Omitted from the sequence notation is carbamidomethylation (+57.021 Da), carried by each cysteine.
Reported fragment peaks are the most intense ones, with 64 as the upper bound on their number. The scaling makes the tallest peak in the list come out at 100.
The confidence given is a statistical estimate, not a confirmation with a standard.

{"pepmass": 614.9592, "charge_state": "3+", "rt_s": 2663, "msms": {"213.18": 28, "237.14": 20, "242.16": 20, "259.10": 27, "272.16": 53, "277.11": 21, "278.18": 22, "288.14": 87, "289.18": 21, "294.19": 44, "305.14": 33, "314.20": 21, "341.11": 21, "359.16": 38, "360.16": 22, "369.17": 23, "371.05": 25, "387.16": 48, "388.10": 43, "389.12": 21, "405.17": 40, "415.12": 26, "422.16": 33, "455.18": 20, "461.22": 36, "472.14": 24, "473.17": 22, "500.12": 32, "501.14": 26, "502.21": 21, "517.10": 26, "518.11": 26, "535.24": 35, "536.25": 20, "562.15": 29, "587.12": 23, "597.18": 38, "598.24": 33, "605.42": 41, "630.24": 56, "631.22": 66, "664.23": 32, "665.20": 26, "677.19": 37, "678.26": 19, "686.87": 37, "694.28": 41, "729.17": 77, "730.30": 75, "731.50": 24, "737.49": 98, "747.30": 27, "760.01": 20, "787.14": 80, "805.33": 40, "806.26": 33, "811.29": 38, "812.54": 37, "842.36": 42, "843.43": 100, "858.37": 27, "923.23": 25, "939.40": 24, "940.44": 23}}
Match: TPTDFDQVQM(ox)EIQFK 0.99
Mods: oxidation on M10
Calculated monoisotopic mass: 1841.8506 Da
Precursor error: +2.8 ppm
Matched intensity: 19%
Bond coverage: 10 of 14
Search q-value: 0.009
Protein match: Major biofilm matrix component (tasA, P54507)
Location: 187-201
Species: Bacillus subtilis
Residues the ladder does not order: T1-D4, F14-K15
Annotation: 272.16 (a3); 277.11 (y2-NH3); 294.19 (y2); 415.12 (b4); 422.16 (y3); 535.24 (y4); 562.15 (b5); 664.23 (y5); 677.19 (b6); 678.26 (b6 M+1); 805.33 (b7); 811.29 (y6); 939.40 (y7)

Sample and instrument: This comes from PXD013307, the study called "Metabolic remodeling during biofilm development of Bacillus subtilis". Material from Bacillus subtilis subsp. subtilis NCIB 3610 = ATCC 6051 = DSM 10 was analysed. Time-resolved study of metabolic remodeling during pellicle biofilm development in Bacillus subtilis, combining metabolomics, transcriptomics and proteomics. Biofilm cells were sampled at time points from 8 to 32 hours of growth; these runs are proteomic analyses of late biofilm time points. The sample: strain: NCIB 3610; material: pellicle biofilm cells; time: 32 h. The digestion used trypsin. Fragmentation used: HCD. Fragment masses are of low resolution, good to about 0.5 m/z.